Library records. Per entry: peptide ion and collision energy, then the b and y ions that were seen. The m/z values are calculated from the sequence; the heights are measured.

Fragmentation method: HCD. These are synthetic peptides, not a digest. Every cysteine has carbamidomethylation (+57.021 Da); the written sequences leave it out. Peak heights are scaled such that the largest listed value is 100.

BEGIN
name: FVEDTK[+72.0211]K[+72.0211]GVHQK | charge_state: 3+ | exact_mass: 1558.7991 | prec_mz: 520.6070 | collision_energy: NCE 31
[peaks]
(138.09,2) y2^2
(147.11,32) y1
(206.62,1) y3^2
(247.14,47) b2
(256.15,3) y4^2
(275.17,33) y2
(284.66,2) y5^2
(376.19,7) b3
(384.72,4) y6^2
(412.23,61) y3
(484.78,12) y7^2
(491.21,4) b4
(511.30,12) y4
(535.30,46) y8^2
(568.32,83) y5
(592.26,4) b5
(592.82,23) y9^2
(643.32,2) b10^2
(657.34,100) y10^2
(706.87,29) y11^2
(768.44,74) y6
(968.55,23) y7
(1049.52,1) b8
(1069.60,8) y8
(1184.63,7) y9
(1285.64,1) b10
(1313.67,1) y10
END

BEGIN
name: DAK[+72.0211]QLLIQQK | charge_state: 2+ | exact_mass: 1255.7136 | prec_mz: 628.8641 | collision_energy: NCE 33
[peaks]
(147.11,12) y1
(187.07,5) b2
(275.17,10) y2
(387.19,30) b3
(403.23,11) y3
(515.25,5) b4
(516.31,22) y4
(535.83,4) y8^2
(628.33,29) b5
(629.40,100) y5
(741.41,3) b6
(742.48,17) y6
(854.50,4) b7
(870.54,17) y7
(1070.66,3) y8
END

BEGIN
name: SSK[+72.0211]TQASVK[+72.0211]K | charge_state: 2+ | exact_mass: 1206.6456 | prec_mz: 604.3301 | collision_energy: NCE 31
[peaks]
(147.11,53) y1
(175.07,19) b2
(347.23,72) y2
(375.19,31) b3
(417.24,3) y7^2
(446.30,19) y3
(476.24,8) b4
(517.30,25) y8^2
(531.28,1) b9^2
(533.33,30) y4
(560.81,5) y9^2
(675.33,2) b6
(732.43,49) y6
(833.47,100) y7
(1033.59,13) y8
(1120.62,1) y9
END

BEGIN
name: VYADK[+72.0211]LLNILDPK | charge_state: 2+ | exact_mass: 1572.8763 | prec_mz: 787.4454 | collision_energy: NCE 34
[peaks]
(147.11,19) y1
(244.17,100) y2
(263.14,41) b2
(359.19,12) y3
(449.20,8) b4
(472.28,6) y4
(585.36,7) y5
(699.40,16) y6
(812.49,18) y7
(925.57,23) y8
(1125.69,7) y9
(1240.71,9) y10
(1311.75,13) y11
END

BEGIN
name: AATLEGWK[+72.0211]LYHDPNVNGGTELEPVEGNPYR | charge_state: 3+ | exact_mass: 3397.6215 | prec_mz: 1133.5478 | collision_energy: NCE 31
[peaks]
(143.08,7) b2
(175.12,14) y1
(244.13,22) b3
(338.18,3) y2
(357.21,6) b4
(435.24,18) y3
(466.24,27) y8^2
(486.26,16) b5
(543.28,7) b6
(549.28,6) y4
(606.30,20) y5
(702.34,1) y12^2
(729.36,11) b7
(735.34,16) y6
(834.41,5) y7
(834.90,1) b14^2
(884.44,2) b15^2
(929.47,7) b8
(931.46,100) y8
(941.46,4) b16^2
(971.47,1) y18^2
(998.48,3) b18^2
(1028.98,3) y19^2
(1042.56,6) b9
(1049.01,1) b19^2
(1060.51,27) y9
(1097.51,7) y20^2
(1113.53,3) b20^2
(1173.59,16) y10
(1179.04,5) y21^2
(1205.62,2) b10
(1235.59,1) y22^2
(1302.63,9) y11
(1335.64,10) y23^2
(1342.68,4) b11
(1457.19,7) y25^2
(1457.71,21) b12
(1460.70,3) y13
(1517.72,5) y14
(1521.72,7) y26^2
(1554.76,2) b13
(1612.76,1) b29^2
(1631.77,7) y15
(1668.80,1) b14
(1730.83,1) y16
(1767.87,3) b15
(1941.93,2) y18
(1995.96,1) b18
END

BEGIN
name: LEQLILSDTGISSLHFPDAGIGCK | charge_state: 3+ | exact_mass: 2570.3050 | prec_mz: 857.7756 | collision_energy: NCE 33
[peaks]
(147.11,19) y1
(243.13,38) b2
(307.14,14) y2
(364.16,34) y3
(371.19,94) b3
(477.25,7) y4
(484.28,38) b4
(534.27,14) y5
(551.26,5) y10^2
(597.36,14) b5
(605.31,32) y6
(694.84,9) y13^2
(720.33,7) y7
(751.38,2) y14^2
(779.89,6) y15^2
(817.39,100) y8
(830.41,18) y16^2
(887.93,11) y17^2
(931.44,30) y18^2
(964.46,39) y9
(987.98,36) y19^2
(1044.53,21) y20^2
(1101.07,7) y21^2
(1101.51,32) y10
(1214.60,7) y11
(1301.63,10) y12
(1388.66,26) y13
(1501.75,4) y14
(1558.77,6) y15
(1659.82,3) y16
(1861.87,4) y18
END

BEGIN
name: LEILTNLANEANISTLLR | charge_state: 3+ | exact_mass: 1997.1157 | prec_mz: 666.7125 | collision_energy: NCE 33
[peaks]
(175.12,24) y1
(243.13,62) b2
(288.20,10) y2
(356.22,30) b3
(401.29,6) y3
(469.30,5) b4
(502.33,22) y4
(570.35,4) b5
(589.37,100) y5
(684.39,14) b6
(702.45,25) y6
(797.48,13) b7
(816.49,66) y7
(868.51,4) b8
(887.53,39) y8
(982.56,3) b9
(1016.57,18) y9
(1111.60,7) b10
(1130.62,32) y10
(1201.65,13) y11
(1314.74,3) y12
END

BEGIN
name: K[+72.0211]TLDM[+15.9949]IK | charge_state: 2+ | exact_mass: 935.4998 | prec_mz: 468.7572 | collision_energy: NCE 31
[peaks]
(147.11,33) y1
(260.20,13) y2
(302.17,30) b2
(318.18,2) y5^2
(339.16,4) b5^2
(395.70,3) b6^2
(407.23,14) y3
(415.26,6) b3
(522.26,32) y4
(530.28,8) b4
(635.34,100) y5
(677.32,6) b5
(736.39,60) y6
(790.40,1) b6
END

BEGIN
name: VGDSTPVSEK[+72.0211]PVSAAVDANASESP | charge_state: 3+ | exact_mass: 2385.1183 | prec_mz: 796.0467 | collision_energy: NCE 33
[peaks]
(116.07,100) y1
(157.10,9) b2
(203.10,76) y2
(272.12,21) b3
(359.16,9) b4
(460.20,29) b5
(656.33,16) b7
(1072.52,52) b10
(1268.64,14) b12
END

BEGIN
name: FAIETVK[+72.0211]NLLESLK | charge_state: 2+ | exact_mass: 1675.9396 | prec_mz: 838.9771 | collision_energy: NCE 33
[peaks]
(147.11,21) y1
(219.11,100) b2
(260.20,12) y2
(332.20,17) b3
(347.23,34) y3
(461.24,6) b4
(476.27,37) y4
(508.80,6) y8^2
(589.36,29) y5
(702.44,17) y6
(816.48,43) y7
(1016.60,72) y8
(1115.67,36) y9
(1216.71,66) y10
(1345.76,43) y11
(1458.84,6) y12
END